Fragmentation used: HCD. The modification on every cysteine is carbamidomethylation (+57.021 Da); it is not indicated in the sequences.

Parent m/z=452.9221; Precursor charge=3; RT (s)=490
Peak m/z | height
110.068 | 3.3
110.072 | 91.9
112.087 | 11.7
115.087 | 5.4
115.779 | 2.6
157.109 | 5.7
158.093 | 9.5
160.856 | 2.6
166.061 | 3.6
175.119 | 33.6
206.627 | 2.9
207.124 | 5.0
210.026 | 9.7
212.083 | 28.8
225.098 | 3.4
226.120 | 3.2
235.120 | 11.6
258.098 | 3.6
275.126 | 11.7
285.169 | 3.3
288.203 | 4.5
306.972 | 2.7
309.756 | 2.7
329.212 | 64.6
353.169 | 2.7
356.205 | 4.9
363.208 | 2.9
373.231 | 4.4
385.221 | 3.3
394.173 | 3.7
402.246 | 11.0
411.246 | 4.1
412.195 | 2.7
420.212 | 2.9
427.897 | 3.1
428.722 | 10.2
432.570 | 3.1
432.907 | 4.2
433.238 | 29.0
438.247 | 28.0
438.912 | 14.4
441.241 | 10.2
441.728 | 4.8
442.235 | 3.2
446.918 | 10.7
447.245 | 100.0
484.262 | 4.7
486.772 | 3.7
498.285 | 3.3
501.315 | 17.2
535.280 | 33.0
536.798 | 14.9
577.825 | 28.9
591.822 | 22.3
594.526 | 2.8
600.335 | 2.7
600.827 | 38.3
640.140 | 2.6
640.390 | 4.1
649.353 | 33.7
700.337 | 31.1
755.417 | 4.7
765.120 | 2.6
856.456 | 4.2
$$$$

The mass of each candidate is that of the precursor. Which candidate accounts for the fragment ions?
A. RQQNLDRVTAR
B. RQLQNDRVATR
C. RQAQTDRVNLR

Option C: RQAQTDRVNLR. Matched b and y ions stand at 5 for A, 5 for B and 14 for C.

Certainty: secure, 99%
Fragment ions: 447.245 = p-NH3³⁺, 329.212 = y5²⁺, 600.827 = y10²⁺, 175.119 = y1, 535.280 = b9²⁺, 700.337 = b6, 591.822 = b10²⁺, 501.315 = y4, 536.798 = y9²⁺, 112.087 = imm R-NH3, 402.246 = y3, 446.918 = p-H2O³⁺, 428.722 = b7²⁺, 158.093 = y1-NH3, 157.109 = y1-H2O, 356.205 = b3, 484.262 = b4, 755.417 = y6-NH3, 288.203 = y2, 640.390 = y5-NH3, 285.169 = b2, 385.221 = y3-NH3, 420.212 = b7-NH3²⁺